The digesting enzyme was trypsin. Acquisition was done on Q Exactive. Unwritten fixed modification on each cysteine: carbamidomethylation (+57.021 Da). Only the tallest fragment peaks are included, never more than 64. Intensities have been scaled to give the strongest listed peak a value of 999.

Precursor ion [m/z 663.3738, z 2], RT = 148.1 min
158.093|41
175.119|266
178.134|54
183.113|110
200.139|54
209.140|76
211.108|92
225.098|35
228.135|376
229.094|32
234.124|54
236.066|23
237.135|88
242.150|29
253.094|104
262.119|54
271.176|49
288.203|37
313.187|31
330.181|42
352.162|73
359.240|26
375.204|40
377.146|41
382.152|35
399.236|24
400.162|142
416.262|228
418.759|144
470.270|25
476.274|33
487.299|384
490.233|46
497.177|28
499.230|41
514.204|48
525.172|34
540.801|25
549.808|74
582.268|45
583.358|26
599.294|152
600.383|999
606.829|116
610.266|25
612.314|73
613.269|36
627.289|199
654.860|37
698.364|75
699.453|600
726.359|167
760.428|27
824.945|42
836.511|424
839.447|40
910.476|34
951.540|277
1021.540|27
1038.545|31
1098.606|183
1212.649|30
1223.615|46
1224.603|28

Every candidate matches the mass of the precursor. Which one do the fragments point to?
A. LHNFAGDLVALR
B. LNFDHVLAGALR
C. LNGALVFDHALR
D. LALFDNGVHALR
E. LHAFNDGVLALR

Answer: B, LNFDHVLAGALR. The b and y ions that match come to 6 for A, 23 for B, 9 for C, 6 for D and 6 for E.

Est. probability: 99%
Matched peaks: 175.119 [y1] | 288.203 [y2] | 359.240 [y3] | 416.262 [y4] | 487.299 [y5] | 600.383 [y6] | 699.453 [y7] | 836.511 [y8] | 418.759 [y8++] | 951.540 [y9] | 476.274 [y9++] | 1098.606 [y10] | 549.808 [y10++] | 1212.649 [y11] | 606.829 [y11++] | 228.135 [b2] | 375.204 [b3] | 490.233 [b4] | 627.289 [b5] | 726.359 [b6] | 839.447 [b7] | 910.476 [b8] | 1038.545 [b10] | 158.093 [y1-NH3] | 271.176 [y2-NH3] | 399.236 [y4-NH3] | 470.270 [y5-NH3] | 583.358 [y6-NH3] | 540.801 [y10-H2O++] | 211.108 [b2-NH3] | 610.266 [b5-NH3] | 200.139 [a2] | 599.294 [a5] | 698.364 [a6] | 654.860 [p-NH3++] | 209.140 [int HV-CO] | 225.098 [int DH-CO] | 234.124 [int NF-CO] | 237.135 [int HV] | 242.150 [int LAG] | 253.094 [int DH] | 262.119 [int NF] | 313.187 [int LAGA] | 352.162 [int DHV] | 377.146 [int NFD] | 400.162 [int FDH] | 499.230 [int FDHV] | 514.204 [int NFDH]